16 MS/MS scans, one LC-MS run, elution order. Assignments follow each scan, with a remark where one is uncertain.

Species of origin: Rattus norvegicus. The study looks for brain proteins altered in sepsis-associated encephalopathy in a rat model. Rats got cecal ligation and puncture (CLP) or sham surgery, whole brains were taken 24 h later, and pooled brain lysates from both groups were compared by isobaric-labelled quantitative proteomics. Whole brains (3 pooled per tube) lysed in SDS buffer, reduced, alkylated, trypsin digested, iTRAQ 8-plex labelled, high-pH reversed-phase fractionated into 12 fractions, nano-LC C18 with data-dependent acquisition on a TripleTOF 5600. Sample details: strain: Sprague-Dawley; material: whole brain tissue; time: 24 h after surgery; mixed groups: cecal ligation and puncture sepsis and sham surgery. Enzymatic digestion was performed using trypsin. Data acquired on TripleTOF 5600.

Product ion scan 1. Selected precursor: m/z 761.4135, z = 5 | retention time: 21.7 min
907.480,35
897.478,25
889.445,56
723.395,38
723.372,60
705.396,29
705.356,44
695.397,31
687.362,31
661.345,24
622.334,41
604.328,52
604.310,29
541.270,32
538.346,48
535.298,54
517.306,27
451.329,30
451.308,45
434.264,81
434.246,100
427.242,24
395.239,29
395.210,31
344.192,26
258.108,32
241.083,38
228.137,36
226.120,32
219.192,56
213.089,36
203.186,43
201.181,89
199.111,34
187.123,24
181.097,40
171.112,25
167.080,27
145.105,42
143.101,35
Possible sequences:
* (itraq8)-ETSTPSVQEPTLTETEPQTK(itraq8)LEETSK(itraq8) (90%)
Fragment matches:
907.480,35 b6
897.478,25 y5
889.445,56 b6-H2O
723.395,38 n/a
723.372,60 b4
705.396,29 n/a
705.356,44 b4-H2O
695.397,31 n/a
687.362,31 n/a
661.345,24 n/a
622.334,41 b3
604.328,52 b3-H2O
604.310,29 n/a
541.270,32 n/a
538.346,48 y2
535.298,54 b2
517.306,27 n/a
451.329,30 n/a
451.308,45 y1
434.264,81 b1
434.246,100 n/a
427.242,24 n/a
395.239,29 n/a
395.210,31 n/a
344.192,26 n/a
258.108,32 n/a
241.083,38 n/a
228.137,36 n/a
226.120,32 n/a
219.192,56 n/a
213.089,36 n/a
203.186,43 n/a
201.181,89 n/a
199.111,34 n/a
187.123,24 n/a
181.097,40 n/a
171.112,25 n/a
167.080,27 n/a
145.105,42 n/a
143.101,35 n/a

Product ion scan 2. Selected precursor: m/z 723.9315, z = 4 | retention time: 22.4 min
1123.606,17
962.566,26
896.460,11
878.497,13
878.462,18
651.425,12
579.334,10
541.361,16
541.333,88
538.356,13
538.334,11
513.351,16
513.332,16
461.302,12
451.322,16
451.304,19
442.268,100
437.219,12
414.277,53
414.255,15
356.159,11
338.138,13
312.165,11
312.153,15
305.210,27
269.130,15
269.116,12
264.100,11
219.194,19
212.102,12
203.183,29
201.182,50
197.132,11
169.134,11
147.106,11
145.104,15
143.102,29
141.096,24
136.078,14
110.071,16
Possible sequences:
* (itraq8)-HVPGGGSVQIVYK(itraq8)PVDLSK(itraq8) (90%)
Fragment matches:
1123.606,17 b9
962.566,26 y6
896.460,11 n/a
878.497,13 n/a
878.462,18 b7-H2O
651.425,12 y3
579.334,10 n/a
541.361,16 n/a
541.333,88 b2
538.356,13 y2
538.334,11 n/a
513.351,16 a2
513.332,16 n/a
461.302,12 n/a
451.322,16 y1
451.304,19 n/a
442.268,100 b1
437.219,12 n/a
414.277,53 a1
414.255,15 n/a
356.159,11 n/a
338.138,13 n/a
312.165,11 n/a
312.153,15 internal-PVD
305.210,27 cleaved tag
269.130,15 n/a
269.116,12 n/a
264.100,11 n/a
219.194,19 n/a
212.102,12 internal-PGG
203.183,29 n/a
201.182,50 n/a
197.132,11 n/a
169.134,11 n/a
147.106,11 n/a
145.104,15 n/a
143.102,29 n/a
141.096,24 n/a
136.078,14 Imm-Y
110.071,16 Imm-H

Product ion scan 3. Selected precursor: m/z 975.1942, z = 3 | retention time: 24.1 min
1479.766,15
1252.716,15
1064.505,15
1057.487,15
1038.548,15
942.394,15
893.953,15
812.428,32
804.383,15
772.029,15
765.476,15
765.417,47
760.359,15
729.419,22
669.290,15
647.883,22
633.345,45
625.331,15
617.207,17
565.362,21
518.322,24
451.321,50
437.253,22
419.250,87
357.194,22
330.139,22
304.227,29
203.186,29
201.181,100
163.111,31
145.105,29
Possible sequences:
* (itraq8)-NVDK(itraq8)NDEAEYVC(cam)IAENK(itraq8) (99%)
Fragment matches:
1479.766,15 n/a
1252.716,15 n/a
1064.505,15 n/a
1057.487,15 n/a
1038.548,15 y6
942.394,15 n/a
893.953,15 b10++
812.428,32 b9++
804.383,15 n/a
772.029,15 n/a
765.476,15 n/a
765.417,47 n/a
760.359,15 n/a
729.419,22 n/a
669.290,15 n/a
647.883,22 n/a
633.345,45 b3
625.331,15 n/a
617.207,17 n/a
565.362,21 y2
518.322,24 b2
451.321,50 y1
437.253,22 n/a
419.250,87 b1
357.194,22 n/a
330.139,22 n/a
304.227,29 n/a
203.186,29 n/a
201.181,100 n/a
163.111,31 n/a
145.105,29 n/a

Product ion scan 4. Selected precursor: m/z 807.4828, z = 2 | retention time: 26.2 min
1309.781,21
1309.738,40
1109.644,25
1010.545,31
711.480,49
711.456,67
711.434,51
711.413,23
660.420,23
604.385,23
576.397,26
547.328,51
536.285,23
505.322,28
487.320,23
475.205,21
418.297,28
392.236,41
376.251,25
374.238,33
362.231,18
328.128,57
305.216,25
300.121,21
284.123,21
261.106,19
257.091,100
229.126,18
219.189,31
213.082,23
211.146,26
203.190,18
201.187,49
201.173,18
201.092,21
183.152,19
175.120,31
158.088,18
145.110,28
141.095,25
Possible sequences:
* (itraq8)-SLVSPDAPLVGVR (90%)
Fragment matches:
1309.781,21 n/a
1309.738,40 n/a
1109.644,25 y11
1010.545,31 y10
711.480,49 n/a
711.456,67 y7
711.434,51 n/a
711.413,23 n/a
660.420,23 n/a
604.385,23 b3
576.397,26 a3
547.328,51 n/a
536.285,23 n/a
505.322,28 b2
487.320,23 b2-H2O
475.205,21 n/a
418.297,28 n/a
392.236,41 n/a
376.251,25 n/a
374.238,33 n/a
362.231,18 n/a
328.128,57 n/a
305.216,25 n/a
300.121,21 n/a
284.123,21 internal-PDA
261.106,19 n/a
257.091,100 n/a
229.126,18 n/a
219.189,31 n/a
213.082,23 n/a
211.146,26 n/a
203.190,18 n/a
201.187,49 n/a
201.173,18 n/a
201.092,21 n/a
183.152,19 n/a
175.120,31 y1
158.088,18 n/a
145.110,28 n/a
141.095,25 n/a

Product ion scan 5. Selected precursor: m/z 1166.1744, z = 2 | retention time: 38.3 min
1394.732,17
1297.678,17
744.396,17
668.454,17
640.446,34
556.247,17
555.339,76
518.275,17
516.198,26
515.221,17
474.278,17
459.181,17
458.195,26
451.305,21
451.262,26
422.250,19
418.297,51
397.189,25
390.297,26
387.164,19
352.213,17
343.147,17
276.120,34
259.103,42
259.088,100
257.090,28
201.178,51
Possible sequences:
* (itraq8)-LHLPTAPPPLNEGESLVSR (60%)
Fragment matches:
1394.732,17 y13
1297.678,17 y12
744.396,17 n/a
668.454,17 n/a
640.446,34 a3
556.247,17 n/a
555.339,76 n/a
518.275,17 n/a
516.198,26 n/a
515.221,17 n/a
474.278,17 n/a
459.181,17 n/a
458.195,26 n/a
451.305,21 n/a
451.262,26 n/a
422.250,19 n/a
418.297,51 b1
397.189,25 n/a
390.297,26 a1
387.164,19 n/a
352.213,17 n/a
343.147,17 n/a
276.120,34 n/a
259.103,42 n/a
259.088,100 n/a
257.090,28 n/a
201.178,51 n/a

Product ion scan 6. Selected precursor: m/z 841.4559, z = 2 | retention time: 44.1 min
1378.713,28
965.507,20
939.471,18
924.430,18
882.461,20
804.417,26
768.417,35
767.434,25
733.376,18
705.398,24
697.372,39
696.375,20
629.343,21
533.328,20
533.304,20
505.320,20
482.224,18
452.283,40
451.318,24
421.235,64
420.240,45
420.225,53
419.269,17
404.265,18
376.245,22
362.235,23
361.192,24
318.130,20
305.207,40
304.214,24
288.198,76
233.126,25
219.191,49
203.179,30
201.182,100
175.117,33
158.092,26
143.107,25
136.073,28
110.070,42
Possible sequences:
* (itraq8)-AGNWAAIYQDIR (90%)
Fragment matches:
1378.713,28 n/a
965.507,20 n/a
939.471,18 n/a
924.430,18 n/a
882.461,20 n/a
804.417,26 b5
768.417,35 n/a
767.434,25 n/a
733.376,18 n/a
705.398,24 n/a
697.372,39 n/a
696.375,20 n/a
629.343,21 n/a
533.328,20 n/a
533.304,20 n/a
505.320,20 n/a
482.224,18 n/a
452.283,40 n/a
451.318,24 n/a
421.235,64 n/a
420.240,45 n/a
420.225,53 n/a
419.269,17 n/a
404.265,18 n/a
376.245,22 b1
362.235,23 n/a
361.192,24 n/a
318.130,20 n/a
305.207,40 n/a
304.214,24 n/a
288.198,76 y2
233.126,25 n/a
219.191,49 n/a
203.179,30 n/a
201.182,100 n/a
175.117,33 y1
158.092,26 y1-NH3
143.107,25 n/a
136.073,28 Imm-Y
110.070,42 n/a

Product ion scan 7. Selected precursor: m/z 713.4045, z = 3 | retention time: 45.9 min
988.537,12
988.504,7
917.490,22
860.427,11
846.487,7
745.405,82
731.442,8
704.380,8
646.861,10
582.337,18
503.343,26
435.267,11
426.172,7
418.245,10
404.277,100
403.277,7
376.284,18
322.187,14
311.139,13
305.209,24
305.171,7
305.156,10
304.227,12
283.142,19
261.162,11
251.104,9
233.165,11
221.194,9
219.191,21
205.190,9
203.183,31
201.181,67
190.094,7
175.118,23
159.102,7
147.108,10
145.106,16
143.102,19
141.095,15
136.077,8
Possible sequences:
* (itraq8)-VVLDDK(itraq8)DYFLFR (99%)
Fragment matches:
988.537,12 n/a
988.504,7 n/a
917.490,22 n/a
860.427,11 y6
846.487,7 b5
745.405,82 y5
731.442,8 b4
704.380,8 y8++
646.861,10 y7++
582.337,18 y4
503.343,26 b2
435.267,11 y3
426.172,7 n/a
418.245,10 y3-NH3
404.277,100 b1
403.277,7 n/a
376.284,18 a1
322.187,14 y2
311.139,13 internal-YF
305.209,24 cleaved tag
305.171,7 n/a
305.156,10 y2-NH3
304.227,12 n/a
283.142,19 internal-YF-CO
261.162,11 n/a
251.104,9 n/a
233.165,11 n/a
221.194,9 n/a
219.191,21 n/a
205.190,9 n/a
203.183,31 n/a
201.181,67 n/a
190.094,7 n/a
175.118,23 y1
159.102,7 n/a
147.108,10 n/a
145.106,16 n/a
143.102,19 n/a
141.095,15 n/a
136.077,8 Imm-Y

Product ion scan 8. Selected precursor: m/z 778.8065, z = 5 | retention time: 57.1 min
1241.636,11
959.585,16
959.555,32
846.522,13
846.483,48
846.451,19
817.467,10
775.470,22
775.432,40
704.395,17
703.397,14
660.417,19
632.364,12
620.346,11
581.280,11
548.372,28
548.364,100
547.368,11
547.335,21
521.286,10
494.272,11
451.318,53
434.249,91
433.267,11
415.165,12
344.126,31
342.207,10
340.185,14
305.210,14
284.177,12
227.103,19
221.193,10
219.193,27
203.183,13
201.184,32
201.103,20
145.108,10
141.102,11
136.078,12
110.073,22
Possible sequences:
* (itraq8)-ELLDALPMDAYTHGC(cam)ILHPELTTDSMIPK(itraq8) (90%)
Fragment matches:
1241.636,11 n/a
959.585,16 b6
959.555,32 n/a
846.522,13 n/a
846.483,48 b5
846.451,19 n/a
817.467,10 n/a
775.470,22 y4-NH3
775.432,40 b4
704.395,17 n/a
703.397,14 n/a
660.417,19 b3
632.364,12 n/a
620.346,11 n/a
581.280,11 n/a
548.372,28 y2
548.364,100 n/a
547.368,11 n/a
547.335,21 b2
521.286,10 n/a
494.272,11 n/a
451.318,53 y1
434.249,91 b1
433.267,11 n/a
415.165,12 internal-PMDA
344.126,31 internal-PMD
342.207,10 n/a
340.185,14 internal-PEL
305.210,14 cleaved tag
284.177,12 n/a
227.103,19 n/a
221.193,10 n/a
219.193,27 n/a
203.183,13 n/a
201.184,32 n/a
201.103,20 n/a
145.108,10 n/a
141.102,11 n/a
136.078,12 Imm-Y
110.073,22 Imm-H

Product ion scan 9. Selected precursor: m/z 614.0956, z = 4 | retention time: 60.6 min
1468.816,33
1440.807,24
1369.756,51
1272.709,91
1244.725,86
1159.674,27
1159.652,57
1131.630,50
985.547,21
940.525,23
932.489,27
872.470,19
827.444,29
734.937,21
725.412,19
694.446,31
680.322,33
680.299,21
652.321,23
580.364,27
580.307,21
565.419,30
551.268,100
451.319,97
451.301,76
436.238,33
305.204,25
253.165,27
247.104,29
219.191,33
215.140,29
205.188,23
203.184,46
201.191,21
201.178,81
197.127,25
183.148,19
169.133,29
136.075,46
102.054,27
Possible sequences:
* (itraq8)-MDELRPLIPVLEEYK(itraq8) (99%)
Fragment matches:
1468.816,33 n/a
1440.807,24 n/a
1369.756,51 b9
1272.709,91 b8
1244.725,86 n/a
1159.674,27 n/a
1159.652,57 b7
1131.630,50 n/a
985.547,21 y5
940.525,23 n/a
932.489,27 b5-NH3
872.470,19 y4
827.444,29 n/a
734.937,21 b10++
725.412,19 y3-H2O
694.446,31 n/a
680.322,33 b3
680.299,21 n/a
652.321,23 a3
580.364,27 n/a
580.307,21 n/a
565.419,30 n/a
551.268,100 n/a
451.319,97 y1
451.301,76 n/a
436.238,33 n/a
305.204,25 n/a
253.165,27 n/a
247.104,29 n/a
219.191,33 n/a
215.140,29 n/a
205.188,23 n/a
203.184,46 n/a
201.191,21 n/a
201.178,81 n/a
197.127,25 n/a
183.148,19 n/a
169.133,29 n/a
136.075,46 Imm-Y
102.054,27 Imm-E

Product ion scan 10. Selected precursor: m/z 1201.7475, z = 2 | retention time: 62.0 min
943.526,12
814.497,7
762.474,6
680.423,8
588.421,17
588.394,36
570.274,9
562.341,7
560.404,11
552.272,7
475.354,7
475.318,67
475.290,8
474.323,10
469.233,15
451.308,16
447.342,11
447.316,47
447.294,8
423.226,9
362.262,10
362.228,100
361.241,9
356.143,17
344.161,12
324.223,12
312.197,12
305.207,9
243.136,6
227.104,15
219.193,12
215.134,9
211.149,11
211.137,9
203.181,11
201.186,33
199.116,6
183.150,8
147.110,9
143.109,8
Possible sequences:
* (itraq8)-GLLPEELTPLILETQK(itraq8) (90%)
Fragment matches:
943.526,12 b6
814.497,7 b5
762.474,6 n/a
680.423,8 y3
588.421,17 n/a
588.394,36 b3
570.274,9 internal-PEELT
562.341,7 y2-NH3
560.404,11 a3
552.272,7 n/a
475.354,7 n/a
475.318,67 b2
475.290,8 n/a
474.323,10 n/a
469.233,15 n/a
451.308,16 y1
447.342,11 n/a
447.316,47 a2
447.294,8 n/a
423.226,9 n/a
362.262,10 n/a
362.228,100 b1
361.241,9 n/a
356.143,17 internal-PEE
344.161,12 n/a
324.223,12 internal-LLP
312.197,12 n/a
305.207,9 n/a
243.136,6 n/a
227.104,15 n/a
219.193,12 n/a
215.134,9 n/a
211.149,11 n/a
211.137,9 n/a
203.181,11 n/a
201.186,33 n/a
199.116,6 n/a
183.150,8 n/a
147.110,9 n/a
143.109,8 n/a

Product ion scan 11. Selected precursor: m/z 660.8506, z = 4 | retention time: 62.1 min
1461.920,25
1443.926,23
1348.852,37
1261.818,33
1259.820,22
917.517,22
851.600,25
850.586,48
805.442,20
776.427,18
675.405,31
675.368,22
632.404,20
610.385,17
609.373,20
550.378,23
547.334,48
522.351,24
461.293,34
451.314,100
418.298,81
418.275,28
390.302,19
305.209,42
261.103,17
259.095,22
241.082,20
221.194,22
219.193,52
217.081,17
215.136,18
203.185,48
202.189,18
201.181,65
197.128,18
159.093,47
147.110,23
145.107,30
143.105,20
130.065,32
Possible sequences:
* (itraq8)-LEQEIQALESEESQISAK(itraq8) (90%)
Fragment matches:
1461.920,25 n/a
1443.926,23 n/a
1348.852,37 n/a
1261.818,33 n/a
1259.820,22 n/a
917.517,22 b5
851.600,25 n/a
850.586,48 n/a
805.442,20 n/a
776.427,18 n/a
675.405,31 n/a
675.368,22 n/a
632.404,20 n/a
610.385,17 n/a
609.373,20 y3
550.378,23 n/a
547.334,48 b2
522.351,24 y2
461.293,34 n/a
451.314,100 y1
418.298,81 b1
418.275,28 n/a
390.302,19 a1
305.209,42 cleaved tag
261.103,17 n/a
259.095,22 n/a
241.082,20 n/a
221.194,22 n/a
219.193,52 n/a
217.081,17 n/a
215.136,18 n/a
203.185,48 n/a
202.189,18 n/a
201.181,65 n/a
197.128,18 n/a
159.093,47 n/a
147.110,23 n/a
145.107,30 n/a
143.105,20 n/a
130.065,32 n/a

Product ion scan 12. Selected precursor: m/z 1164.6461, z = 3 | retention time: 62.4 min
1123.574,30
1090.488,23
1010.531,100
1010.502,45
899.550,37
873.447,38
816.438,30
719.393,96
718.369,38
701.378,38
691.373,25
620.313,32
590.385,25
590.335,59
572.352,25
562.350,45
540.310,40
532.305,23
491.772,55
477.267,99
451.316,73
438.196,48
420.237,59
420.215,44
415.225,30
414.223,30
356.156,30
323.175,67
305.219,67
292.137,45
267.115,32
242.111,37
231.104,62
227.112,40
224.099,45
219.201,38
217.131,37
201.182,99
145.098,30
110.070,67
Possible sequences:
* (itraq8)-DGIEPGHIPGSVNIPFTEFLTSEGLEK(itraq8) (90%)
Fragment matches:
1123.574,30 n/a
1090.488,23 n/a
1010.531,100 b7
1010.502,45 n/a
899.550,37 n/a
873.447,38 b6
816.438,30 b5
719.393,96 b4
718.369,38 n/a
701.378,38 b4-H2O
691.373,25 n/a
620.313,32 n/a
590.385,25 n/a
590.335,59 b3
572.352,25 n/a
562.350,45 a3
540.310,40 n/a
532.305,23 n/a
491.772,55 n/a
477.267,99 b2
451.316,73 y1
438.196,48 n/a
420.237,59 b1
420.215,44 n/a
415.225,30 n/a
414.223,30 n/a
356.156,30 n/a
323.175,67 n/a
305.219,67 n/a
292.137,45 internal-PGH
267.115,32 n/a
242.111,37 internal-PGS
231.104,62 n/a
227.112,40 n/a
224.099,45 n/a
219.201,38 n/a
217.131,37 n/a
201.182,99 n/a
145.098,30 n/a
110.070,67 Imm-H

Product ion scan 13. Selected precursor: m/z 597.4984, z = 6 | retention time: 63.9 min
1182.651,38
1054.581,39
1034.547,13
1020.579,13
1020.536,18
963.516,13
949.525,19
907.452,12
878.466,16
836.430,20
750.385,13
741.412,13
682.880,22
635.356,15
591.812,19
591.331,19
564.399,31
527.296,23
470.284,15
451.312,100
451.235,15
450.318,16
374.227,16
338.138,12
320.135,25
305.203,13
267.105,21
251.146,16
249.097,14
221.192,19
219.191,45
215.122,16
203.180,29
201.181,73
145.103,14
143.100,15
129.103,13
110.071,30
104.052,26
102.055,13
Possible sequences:
* (itraq8)-SK(itraq8)DDQVTVIGAGVTLHEALAAAEMLK(itraq8) (60%)
Fragment matches:
1182.651,38 b5
1054.581,39 b4
1034.547,13 n/a
1020.579,13 y7-NH3
1020.536,18 n/a
963.516,13 n/a
949.525,19 y6-NH3
907.452,12 n/a
878.466,16 n/a
836.430,20 n/a
750.385,13 n/a
741.412,13 b8++
682.880,22 b7-H2O++
635.356,15 n/a
591.812,19 n/a
591.331,19 n/a
564.399,31 y2
527.296,23 n/a
470.284,15 b3++
451.312,100 y1
451.235,15 n/a
450.318,16 n/a
374.227,16 n/a
338.138,12 n/a
320.135,25 n/a
305.203,13 n/a
267.105,21 n/a
251.146,16 n/a
249.097,14 n/a
221.192,19 n/a
219.191,45 n/a
215.122,16 n/a
203.180,29 n/a
201.181,73 n/a
145.103,14 n/a
143.100,15 n/a
129.103,13 n/a
110.071,30 Imm-H
104.052,26 Imm-M
102.055,13 n/a

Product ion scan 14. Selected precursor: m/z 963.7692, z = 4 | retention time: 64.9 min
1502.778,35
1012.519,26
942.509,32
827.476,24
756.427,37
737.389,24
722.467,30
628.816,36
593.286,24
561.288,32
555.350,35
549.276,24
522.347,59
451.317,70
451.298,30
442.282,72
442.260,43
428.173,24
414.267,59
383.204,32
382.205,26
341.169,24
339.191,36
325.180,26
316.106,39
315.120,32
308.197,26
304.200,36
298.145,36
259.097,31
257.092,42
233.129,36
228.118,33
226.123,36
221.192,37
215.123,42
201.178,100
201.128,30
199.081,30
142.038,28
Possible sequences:
* (itraq8)-HLSNVSSTGSIDMVDSPQLATLADEVSASLAK(itraq8) (60%)
Fragment matches:
1502.778,35 b12
1012.519,26 b7-NH3
942.509,32 b6
827.476,24 n/a
756.427,37 b4
737.389,24 n/a
722.467,30 y4
628.816,36 b10-H2O++
593.286,24 n/a
561.288,32 n/a
555.350,35 b2
549.276,24 n/a
522.347,59 y2
451.317,70 y1
451.298,30 n/a
442.282,72 n/a
442.260,43 n/a
428.173,24 n/a
414.267,59 a1
383.204,32 n/a
382.205,26 n/a
341.169,24 n/a
339.191,36 n/a
325.180,26 n/a
316.106,39 n/a
315.120,32 n/a
308.197,26 n/a
304.200,36 n/a
298.145,36 n/a
259.097,31 n/a
257.092,42 n/a
233.129,36 n/a
228.118,33 n/a
226.123,36 n/a
221.192,37 n/a
215.123,42 n/a
201.178,100 n/a
201.128,30 n/a
199.081,30 n/a
142.038,28 n/a

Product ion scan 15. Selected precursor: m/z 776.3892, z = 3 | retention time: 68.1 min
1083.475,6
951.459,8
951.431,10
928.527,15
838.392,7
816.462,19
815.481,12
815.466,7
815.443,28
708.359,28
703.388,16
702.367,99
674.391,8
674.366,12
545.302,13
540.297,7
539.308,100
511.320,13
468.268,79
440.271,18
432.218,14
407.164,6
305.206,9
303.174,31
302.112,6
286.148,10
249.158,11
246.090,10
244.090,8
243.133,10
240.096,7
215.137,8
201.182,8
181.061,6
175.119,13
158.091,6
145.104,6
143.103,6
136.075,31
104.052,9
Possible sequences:
* (itraq8)-YAYLLESTMNEYIEQR (99%)
Fragment matches:
1083.475,6 n/a
951.459,8 y7
951.431,10 n/a
928.527,15 b5
838.392,7 n/a
816.462,19 n/a
815.481,12 n/a
815.466,7 b4
815.443,28 n/a
708.359,28 y5
703.388,16 n/a
702.367,99 b3
674.391,8 a3
674.366,12 n/a
545.302,13 y4
540.297,7 n/a
539.308,100 b2
511.320,13 a2
468.268,79 b1
440.271,18 a1
432.218,14 y3
407.164,6 n/a
305.206,9 n/a
303.174,31 y2
302.112,6 n/a
286.148,10 y2-NH3
249.158,11 n/a
246.090,10 internal-MN
244.090,8 internal-NE
243.133,10 internal-LE
240.096,7 n/a
215.137,8 internal-LE-CO
201.182,8 n/a
181.061,6 n/a
175.119,13 y1
158.091,6 y1-NH3
145.104,6 n/a
143.103,6 n/a
136.075,31 Imm-Y
104.052,9 Imm-M

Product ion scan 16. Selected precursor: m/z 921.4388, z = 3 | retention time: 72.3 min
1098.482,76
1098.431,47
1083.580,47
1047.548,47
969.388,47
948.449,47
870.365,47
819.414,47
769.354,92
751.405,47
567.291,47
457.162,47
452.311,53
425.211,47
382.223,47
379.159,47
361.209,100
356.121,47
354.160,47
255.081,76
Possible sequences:
* (itraq8)-FDSDAEEVENQFVESIEEWR (60%)
Fragment matches:
1098.482,76 b7
1098.431,47 n/a
1083.580,47 n/a
1047.548,47 n/a
969.388,47 n/a
948.449,47 y7
870.365,47 n/a
819.414,47 y6
769.354,92 b4
751.405,47 n/a
567.291,47 n/a
457.162,47 n/a
452.311,53 n/a
425.211,47 n/a
382.223,47 n/a
379.159,47 n/a
361.209,100 n/a
356.121,47 n/a
354.160,47 n/a
255.081,76 n/a